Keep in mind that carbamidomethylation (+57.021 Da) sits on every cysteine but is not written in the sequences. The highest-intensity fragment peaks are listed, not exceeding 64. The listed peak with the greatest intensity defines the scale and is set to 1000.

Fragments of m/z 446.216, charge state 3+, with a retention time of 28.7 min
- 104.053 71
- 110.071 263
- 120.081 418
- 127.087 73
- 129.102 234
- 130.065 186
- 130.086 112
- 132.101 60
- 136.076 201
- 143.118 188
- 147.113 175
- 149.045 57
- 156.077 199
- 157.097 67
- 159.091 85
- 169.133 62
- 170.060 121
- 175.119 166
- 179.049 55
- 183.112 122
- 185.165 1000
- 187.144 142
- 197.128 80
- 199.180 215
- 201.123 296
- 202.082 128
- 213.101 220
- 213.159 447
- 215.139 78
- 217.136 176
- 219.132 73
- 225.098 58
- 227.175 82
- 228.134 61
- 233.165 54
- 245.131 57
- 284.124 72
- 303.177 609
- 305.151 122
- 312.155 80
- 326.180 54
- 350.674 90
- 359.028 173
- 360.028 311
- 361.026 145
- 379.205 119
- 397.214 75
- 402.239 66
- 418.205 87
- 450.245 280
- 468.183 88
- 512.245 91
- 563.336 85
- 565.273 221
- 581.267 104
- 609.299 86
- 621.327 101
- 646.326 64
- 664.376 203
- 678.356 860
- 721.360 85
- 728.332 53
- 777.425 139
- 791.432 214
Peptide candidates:
1) SENHLFPDAIGH, secure
Modified residues: none; Molecular formula: C59H85N17O19; Matched intensity: 18%; Bond coverage: 8 of 11; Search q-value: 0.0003; Protein: MLP-like protein 328 (MLP328, Q9ZVF3); Protein positions: 26-37; Species: Arabidopsis thaliana; Measured neutral mass: 1335.626 Da; Cleavage: one end was not made by the enzyme; Stretches of unproven order: S1-H4
Assigned peaks: 110.071 -> immonium H, 120.081 -> immonium F, 156.077 -> y1, 213.101 -> y2, 305.151 -> y6^2, 326.180 -> y3, 379.205 -> y4-H2O, 397.214 -> y4, 468.183 -> b4, 512.245 -> y5, 581.267 -> b5, 609.299 -> y6, 728.332 -> b6

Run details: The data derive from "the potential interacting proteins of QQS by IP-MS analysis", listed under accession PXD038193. Derived from Arabidopsis thaliana. Sample details: material: anthers; time: flower stage 12-15; genotype: wild type; extract: anti-FLAG immunoprecipitation. Proteolytic enzyme: trypsin. Data were collected with HCD fragmentation on LTQ.